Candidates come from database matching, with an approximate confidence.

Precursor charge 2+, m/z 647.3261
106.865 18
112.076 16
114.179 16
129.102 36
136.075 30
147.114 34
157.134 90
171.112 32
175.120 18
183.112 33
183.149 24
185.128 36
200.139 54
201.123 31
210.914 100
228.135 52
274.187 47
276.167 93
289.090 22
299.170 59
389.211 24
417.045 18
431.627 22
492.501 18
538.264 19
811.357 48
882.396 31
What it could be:
  AINLASADFDTR: 99%
Modifications: none; Formula: C55H88N16O20; Intensity explained: 39%; Cleavages seen: 7 of 11; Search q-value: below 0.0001; Source protein: Putative cysteine desulfurase IscS 2 (iscS2, O34874); Location: 249-260; Protein's organism: Bacillus subtilis; Stretches of unproven order: A1-I2, S6-D8, F9-D10
Ion assignments: 157.13 (a2), 175.12 (y1), 185.13 (b2), 276.17 (y2), 299.17 (b3), 538.26 (y4), 811.36 (y7), 882.40 (y8)

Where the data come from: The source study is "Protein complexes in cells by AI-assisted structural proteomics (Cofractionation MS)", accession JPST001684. Sample organism: Bacillus subtilis subsp. subtilis str. 168. Sample details: strain: 168. Digestion of the proteins employed trypsin. Acquisition was done on Q Exactive.